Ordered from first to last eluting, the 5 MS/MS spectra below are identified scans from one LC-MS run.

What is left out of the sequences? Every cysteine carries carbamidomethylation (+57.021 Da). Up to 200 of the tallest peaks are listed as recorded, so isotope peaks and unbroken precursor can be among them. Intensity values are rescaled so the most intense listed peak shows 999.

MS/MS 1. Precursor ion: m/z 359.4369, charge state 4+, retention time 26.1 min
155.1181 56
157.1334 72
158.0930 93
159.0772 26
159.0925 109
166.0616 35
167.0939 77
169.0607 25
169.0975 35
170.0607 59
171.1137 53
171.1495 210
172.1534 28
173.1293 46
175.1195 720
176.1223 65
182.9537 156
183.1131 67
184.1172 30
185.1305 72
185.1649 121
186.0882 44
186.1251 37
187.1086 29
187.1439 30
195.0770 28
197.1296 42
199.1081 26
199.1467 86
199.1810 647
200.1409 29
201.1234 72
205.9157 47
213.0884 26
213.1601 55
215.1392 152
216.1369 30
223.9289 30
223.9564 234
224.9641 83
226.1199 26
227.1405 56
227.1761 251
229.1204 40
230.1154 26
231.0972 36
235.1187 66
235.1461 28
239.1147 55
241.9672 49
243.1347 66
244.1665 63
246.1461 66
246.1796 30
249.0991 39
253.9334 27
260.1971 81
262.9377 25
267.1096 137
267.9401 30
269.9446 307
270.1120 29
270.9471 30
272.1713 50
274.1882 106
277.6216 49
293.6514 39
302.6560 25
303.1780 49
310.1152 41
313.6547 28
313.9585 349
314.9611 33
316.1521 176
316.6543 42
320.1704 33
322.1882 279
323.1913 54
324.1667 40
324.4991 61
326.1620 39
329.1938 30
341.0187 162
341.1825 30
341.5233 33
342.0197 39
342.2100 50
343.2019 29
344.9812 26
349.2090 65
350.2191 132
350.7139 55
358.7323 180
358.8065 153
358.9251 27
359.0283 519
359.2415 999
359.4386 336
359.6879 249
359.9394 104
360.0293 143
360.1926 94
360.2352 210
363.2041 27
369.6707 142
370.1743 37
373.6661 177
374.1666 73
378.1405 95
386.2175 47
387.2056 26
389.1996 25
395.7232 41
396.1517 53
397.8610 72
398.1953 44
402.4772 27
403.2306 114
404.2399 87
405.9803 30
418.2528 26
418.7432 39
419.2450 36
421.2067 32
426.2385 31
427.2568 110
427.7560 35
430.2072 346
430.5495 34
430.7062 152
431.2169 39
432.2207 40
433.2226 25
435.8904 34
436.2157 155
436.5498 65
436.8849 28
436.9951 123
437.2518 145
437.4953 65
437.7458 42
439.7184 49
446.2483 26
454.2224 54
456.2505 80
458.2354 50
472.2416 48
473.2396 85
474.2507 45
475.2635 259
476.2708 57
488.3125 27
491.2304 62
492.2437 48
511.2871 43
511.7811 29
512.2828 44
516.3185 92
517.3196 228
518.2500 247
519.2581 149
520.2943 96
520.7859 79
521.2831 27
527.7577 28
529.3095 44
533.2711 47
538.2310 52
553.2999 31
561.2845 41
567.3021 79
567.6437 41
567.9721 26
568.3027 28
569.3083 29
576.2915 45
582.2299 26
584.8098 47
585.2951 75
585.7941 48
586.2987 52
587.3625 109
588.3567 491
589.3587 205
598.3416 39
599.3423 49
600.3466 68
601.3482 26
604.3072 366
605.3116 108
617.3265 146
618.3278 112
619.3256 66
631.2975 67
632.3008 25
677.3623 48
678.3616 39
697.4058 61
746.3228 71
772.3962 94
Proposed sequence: HEEWRPAERPK
Assignment confidence: near certain, 99%
Bond coverage: 8 of 10
Peak identities: 159.0925 [imm. W], 227.1405 [y2-17], 239.1147 [a2], 244.1665 [y2], 249.0991 [b2-18], 267.1096 [b2], 349.2090 [y6^2], 359.4386 [prec^4], 359.6879 [prec^4 iso1], 359.9394 [prec^4 iso2], 360.1926 [prec^4 iso3], 369.6707 [b5^2], 370.1743 [b5^2 iso1], 378.1405 [b3-18], 396.1517 [b3], 397.8610 [b9^3], 398.1953 [b9^3 iso1], 418.2528 [y7-18^2], 418.7432 [y7-17^2], 419.2450 [y7-17^2 iso1], 427.2568 [y7^2], 427.7560 [y7^2 iso1], 430.2072 [b10^3], 511.2871 [y8-18^2], 511.7811 [y8-17^2], 512.2828 [y4-17], 520.2943 [y8^2], 529.3095 [y4], 582.2299 [b4], 584.8098 [y9^2], 600.3466 [y5], 601.3482 [y5 iso1], 697.4058 [y6]

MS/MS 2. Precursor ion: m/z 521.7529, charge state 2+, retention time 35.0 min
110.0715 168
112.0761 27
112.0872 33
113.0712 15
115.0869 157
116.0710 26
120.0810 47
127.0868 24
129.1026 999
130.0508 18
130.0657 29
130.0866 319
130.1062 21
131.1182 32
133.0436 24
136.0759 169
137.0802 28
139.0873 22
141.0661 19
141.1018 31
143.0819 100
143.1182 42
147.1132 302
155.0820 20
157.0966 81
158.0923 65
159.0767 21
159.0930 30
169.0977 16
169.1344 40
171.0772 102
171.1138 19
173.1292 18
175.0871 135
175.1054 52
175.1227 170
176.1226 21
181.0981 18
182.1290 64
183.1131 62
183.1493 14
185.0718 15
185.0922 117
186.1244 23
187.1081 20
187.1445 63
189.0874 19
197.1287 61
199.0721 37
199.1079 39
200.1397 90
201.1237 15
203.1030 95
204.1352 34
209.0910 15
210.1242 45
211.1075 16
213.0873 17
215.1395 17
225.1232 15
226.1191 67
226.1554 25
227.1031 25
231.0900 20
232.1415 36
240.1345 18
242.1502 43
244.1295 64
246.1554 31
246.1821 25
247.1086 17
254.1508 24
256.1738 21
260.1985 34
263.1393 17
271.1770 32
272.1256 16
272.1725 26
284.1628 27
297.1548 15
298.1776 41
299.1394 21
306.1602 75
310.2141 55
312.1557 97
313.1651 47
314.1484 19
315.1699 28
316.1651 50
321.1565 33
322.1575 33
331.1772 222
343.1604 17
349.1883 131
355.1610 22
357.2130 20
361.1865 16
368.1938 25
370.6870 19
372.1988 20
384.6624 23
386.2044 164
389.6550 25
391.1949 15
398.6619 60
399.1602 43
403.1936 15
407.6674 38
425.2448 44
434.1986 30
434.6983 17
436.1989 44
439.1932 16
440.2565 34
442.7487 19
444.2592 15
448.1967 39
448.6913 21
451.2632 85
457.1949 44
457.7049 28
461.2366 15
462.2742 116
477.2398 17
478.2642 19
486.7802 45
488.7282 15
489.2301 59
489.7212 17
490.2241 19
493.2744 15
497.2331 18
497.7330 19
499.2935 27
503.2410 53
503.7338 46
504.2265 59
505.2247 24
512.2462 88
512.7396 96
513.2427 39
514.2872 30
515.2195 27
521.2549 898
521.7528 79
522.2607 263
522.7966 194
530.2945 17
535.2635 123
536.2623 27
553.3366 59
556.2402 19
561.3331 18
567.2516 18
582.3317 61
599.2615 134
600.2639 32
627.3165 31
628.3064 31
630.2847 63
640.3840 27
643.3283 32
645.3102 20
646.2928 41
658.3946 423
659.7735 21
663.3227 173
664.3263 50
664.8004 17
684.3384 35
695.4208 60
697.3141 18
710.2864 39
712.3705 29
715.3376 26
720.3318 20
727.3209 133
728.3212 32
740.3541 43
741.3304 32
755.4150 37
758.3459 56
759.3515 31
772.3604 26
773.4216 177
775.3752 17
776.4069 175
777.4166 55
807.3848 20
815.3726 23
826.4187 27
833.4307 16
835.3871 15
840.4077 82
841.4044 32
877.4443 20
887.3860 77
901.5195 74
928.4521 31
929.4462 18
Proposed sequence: TTLQYNM(ox)R
Assignment confidence: very likely, 90%
Bond coverage: 5 of 7
Peak identities: 112.0872 [imm. R-17], 136.0759 [imm. Y], 137.0802 [imm. Y iso1], 158.0923 [y1-17], 175.1054 [a2], 185.0922 [b2-18], 203.1030 [b2], 298.1776 [b3-18], 322.1575 [y2], 372.1988 [y3-64], 436.1989 [y3], 521.7528 [prec^2], 535.2635 [y4-64], 536.2623 [y4-64 iso1], 599.2615 [y4], 600.2639 [y4 iso1], 663.3227 [y5-64], 664.3263 [y5-64 iso1], 727.3209 [y5], 728.3212 [y5 iso1], 776.4069 [y6-64], 777.4166 [y6-64 iso1], 840.4077 [y6], 841.4044 [y6 iso1]

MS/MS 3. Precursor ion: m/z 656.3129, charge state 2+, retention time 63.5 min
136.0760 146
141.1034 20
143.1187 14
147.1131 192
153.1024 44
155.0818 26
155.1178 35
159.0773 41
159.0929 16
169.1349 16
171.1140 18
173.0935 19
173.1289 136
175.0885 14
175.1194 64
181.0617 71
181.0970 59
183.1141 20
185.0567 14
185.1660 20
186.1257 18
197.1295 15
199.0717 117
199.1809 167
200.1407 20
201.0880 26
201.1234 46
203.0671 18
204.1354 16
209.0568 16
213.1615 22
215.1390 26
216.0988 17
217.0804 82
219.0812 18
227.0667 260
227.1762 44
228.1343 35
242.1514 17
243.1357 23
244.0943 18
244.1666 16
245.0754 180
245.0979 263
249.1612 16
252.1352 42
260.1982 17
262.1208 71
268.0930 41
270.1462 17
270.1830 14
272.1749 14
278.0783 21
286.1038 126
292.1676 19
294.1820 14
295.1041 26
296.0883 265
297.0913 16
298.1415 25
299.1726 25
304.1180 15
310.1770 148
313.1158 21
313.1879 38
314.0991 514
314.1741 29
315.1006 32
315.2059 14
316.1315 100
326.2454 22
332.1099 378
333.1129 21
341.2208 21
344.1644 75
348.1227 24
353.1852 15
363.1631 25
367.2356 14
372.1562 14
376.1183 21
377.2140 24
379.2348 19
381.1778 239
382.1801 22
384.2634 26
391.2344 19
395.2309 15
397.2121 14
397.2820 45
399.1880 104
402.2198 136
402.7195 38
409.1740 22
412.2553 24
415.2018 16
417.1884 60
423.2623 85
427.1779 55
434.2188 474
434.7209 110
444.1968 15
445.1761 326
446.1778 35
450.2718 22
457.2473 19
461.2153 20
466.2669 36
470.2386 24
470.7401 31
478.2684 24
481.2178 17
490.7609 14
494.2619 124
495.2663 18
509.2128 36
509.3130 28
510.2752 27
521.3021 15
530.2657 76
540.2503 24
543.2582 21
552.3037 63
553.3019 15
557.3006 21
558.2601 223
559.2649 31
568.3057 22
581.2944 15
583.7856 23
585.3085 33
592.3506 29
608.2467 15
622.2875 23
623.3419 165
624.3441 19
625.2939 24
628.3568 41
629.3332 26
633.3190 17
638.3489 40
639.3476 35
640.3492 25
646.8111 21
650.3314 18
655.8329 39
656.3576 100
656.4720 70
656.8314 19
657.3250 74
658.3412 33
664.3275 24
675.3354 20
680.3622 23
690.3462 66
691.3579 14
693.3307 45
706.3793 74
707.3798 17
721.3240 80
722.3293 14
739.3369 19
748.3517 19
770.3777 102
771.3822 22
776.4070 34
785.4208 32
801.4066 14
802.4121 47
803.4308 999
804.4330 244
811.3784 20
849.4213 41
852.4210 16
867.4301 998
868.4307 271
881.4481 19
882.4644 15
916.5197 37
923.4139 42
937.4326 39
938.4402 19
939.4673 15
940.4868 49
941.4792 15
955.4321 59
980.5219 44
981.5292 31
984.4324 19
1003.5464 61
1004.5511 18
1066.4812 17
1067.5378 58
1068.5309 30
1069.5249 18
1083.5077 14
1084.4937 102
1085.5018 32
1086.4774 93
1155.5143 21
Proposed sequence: EDSLPM(ox)AEIYK
Assignment confidence: near certain, 99%
Bond coverage: 9 of 10
Peak identities: 136.0760 [imm. Y], 147.1131 [y1], 217.0804 [a2], 227.0667 [b2-18], 245.0754 [b2], 292.1676 [y2-18], 304.1180 [a3], 310.1770 [y2], 314.0991 [b3-18], 314.1741 [internal AEI], 315.1006 [b3-18 iso1], 316.1315 [internal PM(ox)A], 332.1099 [b3], 333.1129 [b3 iso1], 348.1227 [internal M(ox)AE], 402.2198 [y7-64^2], 402.7195 [y7-64^2 iso1], 423.2623 [y3], 434.2188 [y7^2], 434.7209 [y7^2 iso1], 445.1761 [internal PM(ox)AE], 446.1778 [internal PM(ox)AE iso1], 490.7609 [y8^2], 552.3037 [y4], 553.3019 [y4 iso1], 558.2601 [internal PM(ox)AEI], 559.2649 [internal PM(ox)AEI iso1], 623.3419 [y5], 624.3441 [y5 iso1], 706.3793 [y6-64], 707.3798 [y6-64 iso1], 721.3240 [internal PM(ox)AEIY], 722.3293 [internal PM(ox)AEIY iso1], 770.3777 [y6], 771.3822 [y6 iso1], 803.4308 [y7-64], 804.4330 [y7-64 iso1], 849.4213 [y7-18], 867.4301 [y7], 868.4307 [y7 iso1], 916.5197 [y8-64], 980.5219 [y8], 981.5292 [y8 iso1], 984.4324 [b9-18], 1003.5464 [y9-64], 1004.5511 [y9-64 iso1], 1067.5378 [y9]
Further peaks fit a co-eluting peptide: SAAESGWDFSTR [z=2] - 159.0773 [b2], 175.1194 [y1], 625.2939 [y5], 811.3784 [y6], 955.4321 [y8], 1155.5143 [y10]

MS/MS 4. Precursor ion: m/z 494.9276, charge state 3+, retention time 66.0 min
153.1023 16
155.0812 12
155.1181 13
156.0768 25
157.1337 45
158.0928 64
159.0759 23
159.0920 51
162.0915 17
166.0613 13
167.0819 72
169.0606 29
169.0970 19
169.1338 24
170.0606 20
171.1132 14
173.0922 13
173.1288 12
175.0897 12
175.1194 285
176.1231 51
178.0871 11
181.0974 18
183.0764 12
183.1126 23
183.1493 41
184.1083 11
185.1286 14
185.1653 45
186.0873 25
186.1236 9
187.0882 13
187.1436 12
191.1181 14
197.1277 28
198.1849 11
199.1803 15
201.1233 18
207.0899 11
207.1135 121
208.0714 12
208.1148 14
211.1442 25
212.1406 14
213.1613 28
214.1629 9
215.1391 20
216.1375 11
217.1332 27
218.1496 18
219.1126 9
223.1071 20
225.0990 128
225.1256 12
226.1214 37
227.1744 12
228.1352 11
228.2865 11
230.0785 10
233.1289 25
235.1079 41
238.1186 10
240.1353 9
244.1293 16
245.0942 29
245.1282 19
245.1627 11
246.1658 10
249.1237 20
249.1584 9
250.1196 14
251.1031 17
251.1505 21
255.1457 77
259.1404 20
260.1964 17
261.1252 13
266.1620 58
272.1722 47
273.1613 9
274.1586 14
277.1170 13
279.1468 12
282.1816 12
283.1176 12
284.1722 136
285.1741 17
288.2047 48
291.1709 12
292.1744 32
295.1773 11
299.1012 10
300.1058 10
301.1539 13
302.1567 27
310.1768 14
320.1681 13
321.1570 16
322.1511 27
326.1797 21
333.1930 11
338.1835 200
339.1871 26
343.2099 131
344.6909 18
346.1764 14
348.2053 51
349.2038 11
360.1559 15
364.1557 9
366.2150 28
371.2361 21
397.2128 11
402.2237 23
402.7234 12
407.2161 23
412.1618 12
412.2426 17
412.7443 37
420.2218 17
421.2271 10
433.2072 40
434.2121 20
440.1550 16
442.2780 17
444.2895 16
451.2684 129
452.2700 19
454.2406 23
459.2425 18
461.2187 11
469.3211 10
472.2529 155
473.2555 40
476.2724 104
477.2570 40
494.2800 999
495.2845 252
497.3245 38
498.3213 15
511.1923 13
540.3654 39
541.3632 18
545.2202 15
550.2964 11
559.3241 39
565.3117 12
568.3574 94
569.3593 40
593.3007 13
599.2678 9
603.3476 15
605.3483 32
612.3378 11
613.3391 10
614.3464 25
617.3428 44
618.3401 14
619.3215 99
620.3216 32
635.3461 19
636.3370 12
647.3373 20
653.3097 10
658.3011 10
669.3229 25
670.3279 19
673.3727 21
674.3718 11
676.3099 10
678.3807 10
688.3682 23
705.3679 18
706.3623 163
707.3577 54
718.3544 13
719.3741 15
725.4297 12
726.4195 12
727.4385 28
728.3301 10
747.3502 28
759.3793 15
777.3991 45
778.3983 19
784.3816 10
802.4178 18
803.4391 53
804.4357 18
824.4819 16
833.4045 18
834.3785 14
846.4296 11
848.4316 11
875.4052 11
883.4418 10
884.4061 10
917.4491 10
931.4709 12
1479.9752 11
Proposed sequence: SHIIPSAASFEAPR
Assignment confidence: near certain, 99%
Bond coverage: 10 of 13
Peak identities: 158.0928 [y1-17], 159.0759 [internal SA], 169.0970 [internal AP], 175.1194 [y1], 176.1231 [y1 iso1], 183.1493 [internal IP-28], 199.1803 [internal II-28], 207.0899 [b2-18], 207.1135 [internal SF-28], 208.1148 [internal SF-28 iso1], 211.1442 [internal IP], 217.1332 [b4-18^2], 225.0990 [b2], 227.1744 [internal II], 235.1079 [internal SF], 249.1237 [internal FE-28], 251.1505 [internal HI], 255.1457 [y2-17], 272.1722 [y2], 277.1170 [internal FE], 326.1797 [y3-17], 338.1835 [b3], 339.1871 [b3 iso1], 343.2099 [y3], 344.6909 [b7-18^2], 451.2684 [b4], 452.2700 [b4 iso1], 454.2406 [y4-18], 472.2529 [y4], 473.2555 [y4 iso1], 617.3428 [b6-18], 619.3215 [y5], 620.3216 [y5 iso1], 759.3793 [y7-18], 777.3991 [y7], 778.3983 [y7 iso1], 848.4316 [y8], 917.4491 [y9-18]

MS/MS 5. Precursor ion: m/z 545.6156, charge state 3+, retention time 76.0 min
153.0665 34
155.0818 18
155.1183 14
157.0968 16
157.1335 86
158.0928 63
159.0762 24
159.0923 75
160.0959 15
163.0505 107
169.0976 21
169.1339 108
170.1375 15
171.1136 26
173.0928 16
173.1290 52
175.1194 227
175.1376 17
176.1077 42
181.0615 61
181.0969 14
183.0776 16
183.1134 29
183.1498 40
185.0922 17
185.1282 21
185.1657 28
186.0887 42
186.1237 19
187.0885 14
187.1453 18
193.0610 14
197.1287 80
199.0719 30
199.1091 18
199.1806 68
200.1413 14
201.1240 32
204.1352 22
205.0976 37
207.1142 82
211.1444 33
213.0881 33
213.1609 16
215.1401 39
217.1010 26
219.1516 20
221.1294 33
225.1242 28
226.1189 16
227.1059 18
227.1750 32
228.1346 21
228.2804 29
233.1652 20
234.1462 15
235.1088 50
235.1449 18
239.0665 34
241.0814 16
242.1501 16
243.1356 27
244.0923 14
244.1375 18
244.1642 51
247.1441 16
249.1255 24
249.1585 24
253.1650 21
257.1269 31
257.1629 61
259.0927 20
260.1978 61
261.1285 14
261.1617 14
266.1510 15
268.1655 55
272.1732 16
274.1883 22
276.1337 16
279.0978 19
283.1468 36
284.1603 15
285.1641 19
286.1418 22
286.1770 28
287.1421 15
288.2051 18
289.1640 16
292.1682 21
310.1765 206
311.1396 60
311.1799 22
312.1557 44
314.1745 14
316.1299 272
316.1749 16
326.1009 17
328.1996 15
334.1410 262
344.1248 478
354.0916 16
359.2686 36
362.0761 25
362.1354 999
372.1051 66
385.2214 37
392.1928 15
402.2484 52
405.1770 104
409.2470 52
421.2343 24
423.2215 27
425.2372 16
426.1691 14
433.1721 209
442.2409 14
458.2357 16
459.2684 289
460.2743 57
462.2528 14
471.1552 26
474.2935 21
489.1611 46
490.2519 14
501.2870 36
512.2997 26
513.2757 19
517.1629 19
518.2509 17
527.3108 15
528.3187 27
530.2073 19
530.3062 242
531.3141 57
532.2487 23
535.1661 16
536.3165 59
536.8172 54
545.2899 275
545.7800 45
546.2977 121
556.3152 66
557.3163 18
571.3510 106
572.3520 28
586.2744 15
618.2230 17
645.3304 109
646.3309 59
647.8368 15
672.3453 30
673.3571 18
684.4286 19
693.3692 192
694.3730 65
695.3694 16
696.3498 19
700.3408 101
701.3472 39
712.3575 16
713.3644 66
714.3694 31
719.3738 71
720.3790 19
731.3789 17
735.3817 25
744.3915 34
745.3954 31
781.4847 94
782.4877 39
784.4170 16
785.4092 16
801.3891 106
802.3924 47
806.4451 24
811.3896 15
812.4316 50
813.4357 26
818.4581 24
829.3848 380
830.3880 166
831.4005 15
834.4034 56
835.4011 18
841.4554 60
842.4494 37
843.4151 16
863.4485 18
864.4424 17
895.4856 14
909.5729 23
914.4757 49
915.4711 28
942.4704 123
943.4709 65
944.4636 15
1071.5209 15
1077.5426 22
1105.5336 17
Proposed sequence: LRDWEEIYAGGAVR
Assignment confidence: near certain, 99%
Bond coverage: 9 of 13
Peak identities: 158.0928 [y1-17], 159.0923 [imm. W], 160.0959 [imm. W iso1], 175.1194 [y1], 186.0887 [internal AGG], 228.1346 [internal GAV], 253.1650 [b2-17], 257.1269 [internal AGGA], 257.1629 [y2-17], 274.1883 [y2], 328.1996 [y3-17], 385.2214 [b3], 402.2484 [y4], 442.2409 [y5-17], 459.2684 [y5], 460.2743 [y5 iso1], 513.2757 [y6-17], 530.3062 [y6], 531.3141 [y6 iso1], 672.3453 [a5], 693.3692 [y7], 694.3730 [y7 iso1], 700.3408 [b5], 701.3472 [b5 iso1], 801.3891 [a6], 802.3924 [a6 iso1], 829.3848 [b6], 830.3880 [b6 iso1], 914.4757 [a7], 915.4711 [a7 iso1], 942.4704 [b7], 943.4709 [b7 iso1], 1077.5426 [a8], 1105.5336 [b8]

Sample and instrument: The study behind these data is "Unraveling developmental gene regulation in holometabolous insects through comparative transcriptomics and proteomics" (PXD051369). Derived from Bombyx mori. Protein cleavage by trypsin. Mass spectrometer Orbitrap Exploris 480, fragmentation HCD.